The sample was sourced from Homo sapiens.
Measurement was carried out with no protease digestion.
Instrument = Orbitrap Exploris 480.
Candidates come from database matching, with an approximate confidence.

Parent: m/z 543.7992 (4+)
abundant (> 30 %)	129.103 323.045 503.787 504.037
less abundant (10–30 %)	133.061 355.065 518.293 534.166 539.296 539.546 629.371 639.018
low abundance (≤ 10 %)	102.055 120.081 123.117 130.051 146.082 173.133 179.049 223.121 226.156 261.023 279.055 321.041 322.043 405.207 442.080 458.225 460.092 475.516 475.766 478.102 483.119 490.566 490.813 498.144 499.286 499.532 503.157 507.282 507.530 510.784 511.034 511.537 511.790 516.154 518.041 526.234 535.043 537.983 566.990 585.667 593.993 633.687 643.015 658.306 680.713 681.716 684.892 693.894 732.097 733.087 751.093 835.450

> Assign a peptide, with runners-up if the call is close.
(ac)-SKSESPKEPEQLRKLFIGG
Estimated confidence: firm, 99%

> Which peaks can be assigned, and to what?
{"a1": 102.055, "imm. F": 120.081, "b1": 130.051, "y2": 133.061, "b8(2+)": 458.225, "y18(4+)": 511.537, "y18(4+) M+1": 511.790, "y14(3+)": 537.983, "prec-H2O(4+)": 539.296, "prec-NH3(4+)": 539.546, "y15(3+)": 566.990, "b15(3+)": 593.993, "y11(2+)": 629.371, "y17(3+)": 639.018, "b16(3+)": 643.015, "b6": 658.306, "b17(3+)": 680.713, "y18(3+)": 681.716, "y12-H2O(2+)": 684.892, "y12(2+)": 693.894}